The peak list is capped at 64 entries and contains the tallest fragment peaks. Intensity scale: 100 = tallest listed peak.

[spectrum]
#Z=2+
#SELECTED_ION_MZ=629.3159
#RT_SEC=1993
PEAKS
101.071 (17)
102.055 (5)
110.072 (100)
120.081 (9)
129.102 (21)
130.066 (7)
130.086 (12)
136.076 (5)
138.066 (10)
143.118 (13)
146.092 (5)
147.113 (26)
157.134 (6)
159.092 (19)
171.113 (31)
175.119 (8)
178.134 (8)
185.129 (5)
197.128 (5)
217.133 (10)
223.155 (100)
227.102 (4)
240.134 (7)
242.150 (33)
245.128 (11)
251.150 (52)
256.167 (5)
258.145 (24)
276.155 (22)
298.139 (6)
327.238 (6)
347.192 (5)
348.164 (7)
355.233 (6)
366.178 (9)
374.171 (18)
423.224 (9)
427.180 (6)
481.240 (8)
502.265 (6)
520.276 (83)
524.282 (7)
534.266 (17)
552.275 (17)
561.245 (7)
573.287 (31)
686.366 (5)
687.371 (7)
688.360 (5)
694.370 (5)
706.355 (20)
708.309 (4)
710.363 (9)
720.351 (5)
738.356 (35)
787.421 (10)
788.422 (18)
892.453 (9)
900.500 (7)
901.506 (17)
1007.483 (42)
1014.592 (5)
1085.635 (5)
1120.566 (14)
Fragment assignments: 147.11 y1, 276.16 y2, 423.22 y3, 520.28 y4, 706.36 y5, 892.45 y7, 1007.48 y8, 1120.57 y9, 251.15 b2, 366.18 b3, 552.28 b5, 738.36 b6, 129.10 y1-H2O, 130.09 y1-NH3, 258.15 y2-H2O, 502.27 y4-H2O, 787.42 y6-H2O, 348.16 b3-H2O, 534.27 b5-H2O, 720.35 b6-H2O, 223.16 a2, 524.28 a5, 710.36 a6, 217.13 internal PF-CO, 245.13 internal PF, 374.17 internal PFE, 102.06 immonium E, 110.07 immonium H, 120.08 immonium F, 159.09 immonium W
Peptide: HIDSVWPFEK
Certainty: very high, 99%
Monoisotopic mass: 1256.6190 Da
Error: -1.4 ppm
Intensity explained: 69%
Backbone bonds with an ion: 8 of 9
Protein match: Synaptic vesicle membrane protein VAT-1 homolog (VAT1, Q99536)
Location: 357-366
Stretches of unproven order: S4-V5
Likely interfering peptide: VAALLTIPEAEK, charge 2, m/z 627.87; its peaks: 171.11 b2, 242.15 b3, 347.19 y3, 355.23 b4, 573.29 y5, 900.50 y8

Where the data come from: The sample was taken from Homo sapiens. Peptide fragmentation: HCD.